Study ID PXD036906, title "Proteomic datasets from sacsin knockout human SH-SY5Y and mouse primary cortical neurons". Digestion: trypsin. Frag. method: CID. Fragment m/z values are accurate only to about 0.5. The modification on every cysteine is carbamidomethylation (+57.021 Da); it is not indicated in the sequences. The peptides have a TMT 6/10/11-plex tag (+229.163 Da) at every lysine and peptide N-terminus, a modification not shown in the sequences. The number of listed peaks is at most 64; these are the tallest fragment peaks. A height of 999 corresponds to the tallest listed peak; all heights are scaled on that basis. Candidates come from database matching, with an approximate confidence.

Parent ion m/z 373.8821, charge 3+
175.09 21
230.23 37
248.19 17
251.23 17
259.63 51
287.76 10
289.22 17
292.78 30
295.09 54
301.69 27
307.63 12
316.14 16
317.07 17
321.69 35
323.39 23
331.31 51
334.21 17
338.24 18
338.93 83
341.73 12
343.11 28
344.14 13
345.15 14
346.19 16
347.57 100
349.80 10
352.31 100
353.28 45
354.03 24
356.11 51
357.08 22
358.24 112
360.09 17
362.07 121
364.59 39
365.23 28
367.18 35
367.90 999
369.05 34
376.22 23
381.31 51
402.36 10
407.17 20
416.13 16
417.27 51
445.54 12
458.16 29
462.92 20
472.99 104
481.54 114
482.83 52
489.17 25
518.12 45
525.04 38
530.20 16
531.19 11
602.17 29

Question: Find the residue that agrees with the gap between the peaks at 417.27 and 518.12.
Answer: The spacing of 100.85 matches threonine (T), whose residue mass is 101.05.

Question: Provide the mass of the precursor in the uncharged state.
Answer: The calculation (m/z − 1.00728) × 3 returns 1118.624 Da.

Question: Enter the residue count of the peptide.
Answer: A total of 8 residues.

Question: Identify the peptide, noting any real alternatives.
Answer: TGTLTQNR - 99%

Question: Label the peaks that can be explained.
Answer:
175.09: y1 +R
417.27: y3 +QN
518.12: y4 +T
259.63: y4(2+)
331.31: b1 +T
489.17: b3 +GT
352.31: b5(2+) +LT
472.99: b7(2+) +QN
367.90: p-18(3+)